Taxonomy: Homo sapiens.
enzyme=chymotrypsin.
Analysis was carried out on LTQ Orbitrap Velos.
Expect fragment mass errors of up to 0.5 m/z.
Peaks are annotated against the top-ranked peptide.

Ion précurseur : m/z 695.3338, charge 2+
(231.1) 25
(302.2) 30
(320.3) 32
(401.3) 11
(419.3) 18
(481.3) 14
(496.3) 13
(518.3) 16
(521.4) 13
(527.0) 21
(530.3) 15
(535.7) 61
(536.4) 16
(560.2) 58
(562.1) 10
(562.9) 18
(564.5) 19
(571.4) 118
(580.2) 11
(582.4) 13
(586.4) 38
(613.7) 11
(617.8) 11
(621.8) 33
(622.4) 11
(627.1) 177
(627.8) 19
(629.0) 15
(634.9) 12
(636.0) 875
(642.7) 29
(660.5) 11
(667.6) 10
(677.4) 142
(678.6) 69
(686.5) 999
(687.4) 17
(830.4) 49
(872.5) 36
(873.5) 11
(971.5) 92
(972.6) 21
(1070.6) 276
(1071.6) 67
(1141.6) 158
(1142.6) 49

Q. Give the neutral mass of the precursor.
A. 1388.653 Da = 2 × (m/z − 1.00728).

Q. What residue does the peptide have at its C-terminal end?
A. T = threonine.

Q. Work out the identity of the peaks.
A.
320.3: y3 +AET
419.3: y4 +V
830.4: y8
560.2: b5
872.5: b8 +PSQ
971.5: b9 +V
1070.6: b10 +V
1141.6: b11 +A
571.4: b11^2+
636.0: b12^2+ +E
231.1: y2-H2O
302.2: y3-H2O
627.1: b12-H2O^2+
686.5: parent-H2O^2+
873.5: b8 isotope
972.6: b9 isotope
1071.6: b10 isotope

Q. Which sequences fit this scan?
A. DNSSRPSQVVAET [99%]

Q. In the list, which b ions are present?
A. b5, b8, b9, b10, b11 and b12.